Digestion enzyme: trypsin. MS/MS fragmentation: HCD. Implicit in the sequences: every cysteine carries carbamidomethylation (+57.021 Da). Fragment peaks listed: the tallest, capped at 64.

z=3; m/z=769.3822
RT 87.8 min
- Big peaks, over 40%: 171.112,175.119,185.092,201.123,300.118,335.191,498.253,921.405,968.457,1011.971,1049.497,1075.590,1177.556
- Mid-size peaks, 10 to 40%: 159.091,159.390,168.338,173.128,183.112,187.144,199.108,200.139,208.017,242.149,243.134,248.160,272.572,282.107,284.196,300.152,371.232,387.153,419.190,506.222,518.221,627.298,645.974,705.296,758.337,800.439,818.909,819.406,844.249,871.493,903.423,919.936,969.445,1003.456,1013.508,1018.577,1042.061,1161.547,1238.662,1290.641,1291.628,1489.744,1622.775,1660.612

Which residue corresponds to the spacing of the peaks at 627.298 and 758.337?
The distance between the peaks is 131.039, which fits the residue mass of methionine (M), 131.040.

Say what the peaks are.
b2 171.112 | y16++ 968.457 | IS internal 201.123 | y9 1177.556 | y17++ 1011.971 | y7 921.405 | PSD internal 300.118 | y8 1049.497 | y3 335.191 | y4 498.253 | SP internal 185.092 | y12 1489.744 | y15++ 919.936 | b3 284.196 | y6 758.337 | IS-CO internal 173.128 | y2 248.160 | y10 1290.641 | y5 627.298 | b4 371.232 | QL internal 242.149 | y13++ M+1 819.406 | SPSD internal 387.153 | PSD-H2O internal 282.107 | PSDFA internal 518.221 | y13++ 818.909 | y17-NH3++ 1003.456 | IS-H2O internal 183.112

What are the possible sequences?
GLISPSDFAQLQKYMEYSTK (firm)

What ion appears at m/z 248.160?
m/z 248.160 is due to y2, that is, the last 2 residues (TK), charge 1+.